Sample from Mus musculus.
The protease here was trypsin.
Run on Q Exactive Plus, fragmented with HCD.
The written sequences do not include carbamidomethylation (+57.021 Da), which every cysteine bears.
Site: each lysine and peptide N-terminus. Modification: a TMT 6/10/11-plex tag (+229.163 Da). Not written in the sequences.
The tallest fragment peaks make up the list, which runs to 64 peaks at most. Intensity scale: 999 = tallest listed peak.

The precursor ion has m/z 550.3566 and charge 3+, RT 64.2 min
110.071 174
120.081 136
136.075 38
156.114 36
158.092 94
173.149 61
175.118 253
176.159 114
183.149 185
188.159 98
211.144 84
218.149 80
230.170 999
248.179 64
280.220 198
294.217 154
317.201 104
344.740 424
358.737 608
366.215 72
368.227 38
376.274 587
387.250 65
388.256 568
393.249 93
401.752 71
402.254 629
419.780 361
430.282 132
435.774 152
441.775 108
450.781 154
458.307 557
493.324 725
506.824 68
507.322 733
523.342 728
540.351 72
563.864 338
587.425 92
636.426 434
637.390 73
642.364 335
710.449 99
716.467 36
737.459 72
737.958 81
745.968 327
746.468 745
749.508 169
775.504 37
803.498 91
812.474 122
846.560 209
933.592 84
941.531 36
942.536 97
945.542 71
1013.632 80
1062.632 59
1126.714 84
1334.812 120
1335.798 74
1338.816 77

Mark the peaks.
imm. F (120.081), int. PL-CO (183.149), int. PL (211.144), tag ion (230.170), b1^2 (294.217), b2^2 (358.737), y1 (376.274), b3-H2O^2 (393.249), b3^2 (402.254), b4-H2O^2 (441.775), b4^2 (450.781), b5^2 (507.322), y2 (523.342), b6^2 (563.864), b1 (587.425), y3 (636.426), b7^2 (637.390), b2 (716.467), y4 (749.508), a3 (775.504), b3 (803.498), y5 (846.560), y6 (933.592), b5 (1013.632), y7 (1062.632), b6 (1126.714)

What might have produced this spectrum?
1. KESPLLFK	99%

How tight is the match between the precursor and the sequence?
We calculate m/z 550.3583, so the error is -3.2 ppm.

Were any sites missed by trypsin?
1 left uncut: after K1.

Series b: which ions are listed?
b1, b2, b3, b4, b5, b6 and b7.

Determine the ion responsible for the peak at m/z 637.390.
m/z: 637.390 | Ion: b7^2 | Description: the first 7 residues (KESPLLF), charge 2+